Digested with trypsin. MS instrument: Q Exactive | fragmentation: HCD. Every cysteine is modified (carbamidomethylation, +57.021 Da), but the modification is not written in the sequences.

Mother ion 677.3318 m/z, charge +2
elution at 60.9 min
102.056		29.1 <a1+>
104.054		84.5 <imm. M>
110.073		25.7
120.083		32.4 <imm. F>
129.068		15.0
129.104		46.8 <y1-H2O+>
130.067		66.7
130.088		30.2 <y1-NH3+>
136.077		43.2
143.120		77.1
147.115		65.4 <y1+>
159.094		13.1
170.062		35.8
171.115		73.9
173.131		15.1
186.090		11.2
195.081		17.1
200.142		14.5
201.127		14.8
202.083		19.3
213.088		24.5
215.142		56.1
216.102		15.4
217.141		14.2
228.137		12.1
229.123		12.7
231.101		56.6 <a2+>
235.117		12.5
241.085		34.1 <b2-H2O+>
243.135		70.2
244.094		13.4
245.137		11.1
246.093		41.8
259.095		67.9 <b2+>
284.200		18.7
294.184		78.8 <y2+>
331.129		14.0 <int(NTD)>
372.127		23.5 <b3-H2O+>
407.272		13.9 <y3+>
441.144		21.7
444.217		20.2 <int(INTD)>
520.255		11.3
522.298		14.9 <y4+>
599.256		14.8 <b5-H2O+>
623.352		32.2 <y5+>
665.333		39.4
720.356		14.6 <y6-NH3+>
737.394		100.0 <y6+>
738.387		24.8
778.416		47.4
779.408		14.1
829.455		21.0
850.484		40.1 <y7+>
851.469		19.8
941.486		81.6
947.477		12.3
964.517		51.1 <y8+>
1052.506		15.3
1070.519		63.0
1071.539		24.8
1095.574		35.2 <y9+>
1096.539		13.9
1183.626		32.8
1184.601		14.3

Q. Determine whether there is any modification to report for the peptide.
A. No.

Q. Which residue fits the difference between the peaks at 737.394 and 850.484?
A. They sit 113.090 apart, and that matches leucine or isoleucine (L/I) (residue mass 113.084).

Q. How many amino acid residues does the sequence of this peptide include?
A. Peptide length = 11 residues.

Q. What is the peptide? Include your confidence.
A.
1) EEMNINTDIFK, probability 99%

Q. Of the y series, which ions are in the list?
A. y1, y2, y3, y4, y5, y6, y7, y8 and y9.

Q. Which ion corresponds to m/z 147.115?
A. The signal at m/z 147.115 is annotated y1+: the last residue (K), charge 1+.

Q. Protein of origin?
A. Isoform 4 of Inhibitor of nuclear factor kappa-B kinase-interacting protein (IKBIP, Q70UQ0-4), residues 164 to 174.